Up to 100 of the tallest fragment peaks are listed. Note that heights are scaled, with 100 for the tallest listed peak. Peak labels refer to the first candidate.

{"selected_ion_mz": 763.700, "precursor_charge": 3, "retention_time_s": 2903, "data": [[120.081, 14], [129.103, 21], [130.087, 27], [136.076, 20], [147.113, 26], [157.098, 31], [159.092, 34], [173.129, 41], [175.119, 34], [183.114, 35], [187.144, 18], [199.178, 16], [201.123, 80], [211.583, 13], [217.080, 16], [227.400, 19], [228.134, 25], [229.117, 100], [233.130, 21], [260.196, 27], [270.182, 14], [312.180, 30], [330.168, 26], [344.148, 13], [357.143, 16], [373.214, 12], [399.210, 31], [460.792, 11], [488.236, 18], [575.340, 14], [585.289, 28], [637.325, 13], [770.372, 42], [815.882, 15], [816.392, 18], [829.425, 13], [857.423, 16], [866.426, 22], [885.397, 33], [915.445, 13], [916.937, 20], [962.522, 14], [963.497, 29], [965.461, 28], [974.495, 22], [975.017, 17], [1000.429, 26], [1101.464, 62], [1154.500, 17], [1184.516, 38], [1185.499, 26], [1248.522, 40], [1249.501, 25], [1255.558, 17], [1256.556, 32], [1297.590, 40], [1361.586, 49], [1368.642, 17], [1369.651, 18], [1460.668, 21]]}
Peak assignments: y1+ +R = 175.119; y2+ +H = 312.180; y3+ +S = 399.210; y4+ +W = 585.289; y6+ +GQ = 770.372; y7+ +D = 885.397; y8+ +D = 1000.429; y9+ +T = 1101.464; y10+ +M[Oxidation] = 1248.522; y11+ +L = 1361.586; y12+ +V = 1460.668; y14++ +GL = 815.882; y15++ +T = 866.426; y16++ +T = 916.937; b2+ +LD = 229.117; b8+ = 829.425; y10-CH4SO+ = 1184.516; y11-CH4SO+ = 1297.590; a2+ = 201.123; GLV internal = 270.182; IDT internal = 330.168; DID internal = 344.148; imm. W = 159.092
Best hit: LDIDTTGLVLM[Oxidation]TDDGQWSHR (0.99)
Modified residues: oxidation on M11
Molecular formula: C97H153N27O35S
Calculated monoisotopic mass: 2288.0743 Da
Intensity explained: 51%
Bonds covered: 15 of 19
Source protein: Ribosomal small subunit pseudouridine synthase A (rsuA, P0AA45)
Species: Escherichia coli

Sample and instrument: The study covers Escherichia coli and Saccharomyces cerevisiae. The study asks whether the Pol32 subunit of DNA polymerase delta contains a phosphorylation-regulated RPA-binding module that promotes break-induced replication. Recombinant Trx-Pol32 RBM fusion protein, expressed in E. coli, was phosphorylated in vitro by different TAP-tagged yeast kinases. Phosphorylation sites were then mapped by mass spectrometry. Conditions of this sample: material: recombinant Trx-Pol32 RBM (aa 248-264) fusion protein expressed in E. coli; treatment: in vitro kinase reaction with TAP-tagged Cka2. Protein digestion was performed with trypsin. MS2 spectra: HCD, acquired on Orbitrap Exploris 480.